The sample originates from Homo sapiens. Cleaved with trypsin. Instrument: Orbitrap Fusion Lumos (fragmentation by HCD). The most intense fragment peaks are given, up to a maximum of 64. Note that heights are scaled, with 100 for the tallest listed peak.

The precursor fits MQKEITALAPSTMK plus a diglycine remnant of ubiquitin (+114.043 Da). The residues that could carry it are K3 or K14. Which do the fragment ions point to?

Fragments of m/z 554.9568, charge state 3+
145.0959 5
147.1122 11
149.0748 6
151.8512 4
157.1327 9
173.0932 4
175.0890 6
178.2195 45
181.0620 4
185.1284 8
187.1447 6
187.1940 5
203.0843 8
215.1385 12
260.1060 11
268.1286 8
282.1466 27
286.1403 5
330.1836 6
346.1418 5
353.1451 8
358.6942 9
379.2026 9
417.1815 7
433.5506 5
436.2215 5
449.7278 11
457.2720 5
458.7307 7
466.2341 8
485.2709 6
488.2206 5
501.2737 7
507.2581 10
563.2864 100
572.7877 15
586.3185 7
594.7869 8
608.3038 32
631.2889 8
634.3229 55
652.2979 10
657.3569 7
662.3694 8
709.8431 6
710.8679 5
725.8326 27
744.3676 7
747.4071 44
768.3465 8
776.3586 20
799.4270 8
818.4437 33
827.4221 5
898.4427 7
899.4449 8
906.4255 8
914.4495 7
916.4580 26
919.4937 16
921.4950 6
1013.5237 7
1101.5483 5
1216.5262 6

Checked against y5 at 563.2864, y6 at 634.3229 and y7 at 747.4071: K3 fits, no fit for K14. MQK(gg)EITALAPSTMK, modified at K3.

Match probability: 0.99
Ions assigned: 563.2864 [y5] | 634.3229 [y6] | 747.4071 [y7] | 818.4437 [y8] | 282.1466 [y5^2] | 916.4580 [b7] | 919.4937 [y9] | 215.1385 [int. IT] | 147.1122 [y1] | 449.7278 [b7-H2O^2] | 260.1060 [b2] | 379.2026 [y3] | 157.1327 [int. AL-CO] | 268.1286 [int. PST-H2O] | 466.2341 [y4] | 631.2889 [b4] | 185.1284 [int. AL] | 899.4449 [b7-H2O M+1] | 417.1815 [int. PSTM] | 744.3676 [b5] | 458.7307 [b7^2] | 586.3185 [int. K(gg)EIT] | 898.4427 [b7-H2O] | 485.2709 [int. K(gg)EI] | 187.1447 [int. IT-CO] | 286.1403 [int. PST] | 145.0959 [int. TA-CO] | 173.0932 [int. TA]